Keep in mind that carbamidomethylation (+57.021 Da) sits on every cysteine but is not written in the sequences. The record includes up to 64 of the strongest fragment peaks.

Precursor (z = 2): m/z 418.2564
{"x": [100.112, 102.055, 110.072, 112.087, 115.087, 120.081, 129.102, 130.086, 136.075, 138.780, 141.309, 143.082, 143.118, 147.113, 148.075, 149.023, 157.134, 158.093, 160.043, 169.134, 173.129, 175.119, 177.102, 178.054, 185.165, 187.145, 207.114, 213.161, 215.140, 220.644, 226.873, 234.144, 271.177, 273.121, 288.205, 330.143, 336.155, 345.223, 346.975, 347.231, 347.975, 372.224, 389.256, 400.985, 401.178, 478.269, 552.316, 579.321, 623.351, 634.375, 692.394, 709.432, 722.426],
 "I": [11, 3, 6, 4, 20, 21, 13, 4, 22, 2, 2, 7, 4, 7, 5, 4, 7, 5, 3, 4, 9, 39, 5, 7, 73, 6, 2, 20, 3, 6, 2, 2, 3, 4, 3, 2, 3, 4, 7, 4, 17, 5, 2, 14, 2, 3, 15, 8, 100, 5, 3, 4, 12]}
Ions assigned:
112.09 imm. R-NH3
136.08 imm. Y
158.09 y1-NH3
175.12 y1
185.17 a2
187.15 internal TI-CO
213.16 b2
215.14 internal TI
271.18 y2-NH3
288.21 y2
336.16 internal AYT
372.22 y3-NH3
389.26 y3
552.32 y4
623.35 y5
722.43 y6
Best candidate: LVAYTIR
Estimated probability: 99%
Competing matches: none
Elemental formula: C39H66N10O10 | Precursor mass error: +2.3 ppm | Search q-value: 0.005 | Observed mass: 834.498 Da | Order not fixed by the main ion series: none

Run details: Protease: trypsin. Instrument | Orbitrap Fusion. Fragment m/z values are singly charged equivalents where a charge could be assigned, and as recorded otherwise.